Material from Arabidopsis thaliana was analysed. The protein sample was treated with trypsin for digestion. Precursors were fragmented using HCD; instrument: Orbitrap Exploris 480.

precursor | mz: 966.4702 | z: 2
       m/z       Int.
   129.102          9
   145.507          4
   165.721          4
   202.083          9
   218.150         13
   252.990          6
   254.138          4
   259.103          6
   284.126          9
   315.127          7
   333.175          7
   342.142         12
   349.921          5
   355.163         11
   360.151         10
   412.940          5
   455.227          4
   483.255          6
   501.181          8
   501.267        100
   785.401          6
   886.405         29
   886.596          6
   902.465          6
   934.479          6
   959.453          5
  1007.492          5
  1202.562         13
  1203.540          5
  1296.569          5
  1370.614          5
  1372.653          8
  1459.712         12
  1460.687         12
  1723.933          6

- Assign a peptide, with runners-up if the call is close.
  * NSGTLSGLSNSENAVPADAK [confident]

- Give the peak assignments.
  129.102 y1-H2O
202.083 b2
218.150 y2
259.103 b3
284.126 int PAD
315.127 int ENA
333.175 y3
342.142 b4-H2O
355.163 int PADA
360.151 b4
455.227 b5-H2O
483.255 y5-H2O
501.267 y5
785.401 y8
1202.562 y12
1372.653 y14
1459.712 y15